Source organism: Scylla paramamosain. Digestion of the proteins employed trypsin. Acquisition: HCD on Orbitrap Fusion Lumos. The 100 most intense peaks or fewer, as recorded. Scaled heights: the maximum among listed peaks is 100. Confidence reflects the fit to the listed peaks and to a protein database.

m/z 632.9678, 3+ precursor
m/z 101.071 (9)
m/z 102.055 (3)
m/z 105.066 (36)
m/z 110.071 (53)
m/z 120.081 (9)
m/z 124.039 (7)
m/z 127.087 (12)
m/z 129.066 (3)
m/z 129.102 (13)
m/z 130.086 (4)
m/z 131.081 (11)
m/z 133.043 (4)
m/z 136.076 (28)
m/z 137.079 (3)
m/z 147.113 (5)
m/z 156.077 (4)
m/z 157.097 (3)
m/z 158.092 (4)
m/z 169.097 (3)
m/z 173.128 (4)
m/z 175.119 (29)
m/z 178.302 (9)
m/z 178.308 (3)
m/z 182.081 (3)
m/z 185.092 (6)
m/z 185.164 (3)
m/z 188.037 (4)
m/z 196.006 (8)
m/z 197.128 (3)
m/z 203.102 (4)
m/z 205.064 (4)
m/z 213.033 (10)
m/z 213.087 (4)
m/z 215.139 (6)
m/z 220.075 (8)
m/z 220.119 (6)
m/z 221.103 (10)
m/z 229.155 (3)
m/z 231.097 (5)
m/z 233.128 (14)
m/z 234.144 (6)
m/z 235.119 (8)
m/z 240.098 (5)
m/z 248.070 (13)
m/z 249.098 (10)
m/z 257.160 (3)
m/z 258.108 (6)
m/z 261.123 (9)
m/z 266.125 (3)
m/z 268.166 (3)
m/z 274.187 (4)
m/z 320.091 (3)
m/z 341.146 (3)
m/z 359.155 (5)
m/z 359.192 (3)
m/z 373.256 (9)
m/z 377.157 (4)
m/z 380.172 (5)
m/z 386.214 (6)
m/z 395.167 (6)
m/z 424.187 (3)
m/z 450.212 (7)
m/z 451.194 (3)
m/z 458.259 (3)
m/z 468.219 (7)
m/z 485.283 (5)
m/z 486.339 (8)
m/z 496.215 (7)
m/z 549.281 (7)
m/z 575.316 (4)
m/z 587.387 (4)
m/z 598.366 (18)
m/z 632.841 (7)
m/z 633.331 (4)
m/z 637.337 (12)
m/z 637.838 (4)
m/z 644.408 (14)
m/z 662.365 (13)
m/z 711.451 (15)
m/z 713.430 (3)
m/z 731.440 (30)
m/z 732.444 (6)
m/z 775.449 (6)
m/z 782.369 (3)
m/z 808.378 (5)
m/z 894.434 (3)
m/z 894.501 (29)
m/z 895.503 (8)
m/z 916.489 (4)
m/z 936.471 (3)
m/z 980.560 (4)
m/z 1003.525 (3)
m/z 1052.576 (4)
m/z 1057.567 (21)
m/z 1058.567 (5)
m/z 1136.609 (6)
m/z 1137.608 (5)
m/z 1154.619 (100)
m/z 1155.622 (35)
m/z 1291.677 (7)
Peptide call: SC[Carbamidomethyl]TEQHPYYSGTLVVR (prob. 99%)
Precursor mass error: -1.1 ppm
Matched intensity: 62%
Backbone bonds with an ion: 12 of 15
Ions assigned: 175.119 -> y1 +R; 274.187 -> y2 +V; 373.256 -> y3 +V; 486.339 -> y4 +L; 587.387 -> y5 +T; 644.408 -> y6 +G; 731.440 -> y7 +S; 894.501 -> y8 +Y; 1057.567 -> y9 +Y; 1154.619 -> y10 +P; 1291.677 -> y11 +H; 248.070 -> b2 +SC[Carbamidomethyl]; 158.092 -> y1-NH3; 257.160 -> y2-NH3; 713.430 -> y7-H2O; 1136.609 -> y10-H2O; 637.337 -> y11-H2O++; 220.075 -> a2; 197.128 -> int TL-H2O; 203.102 -> int TE-CO; 213.087 -> int TE-H2O; 215.139 -> int TL; 231.097 -> int TE; 233.128 -> int PY-CO; 235.119 -> int HP; 240.098 -> int EQ-H2O; 258.108 -> int EQ; 261.123 -> int PY; 266.125 -> int QH; 341.146 -> int TEQ-H2O; 359.155 -> int TEQ; 359.192 -> int SGTL; 377.157 -> int EQH-H2O; 395.167 -> int EQH; 424.187 -> int PYY; 496.215 -> int TEQH; 101.071 -> imm(Q); 102.055 -> imm(E); 110.071 -> imm(H); 133.043 -> imm(C(cam)); 136.076 -> imm(Y); 137.079 -> imm(Y) M+1; 637.838 -> y11-H2O++ M+1; 732.444 -> y7 M+1; 895.503 -> y8 M+1; 1058.567 -> y9 M+1; 1137.608 -> y10-H2O M+1; 1155.622 -> y10 M+1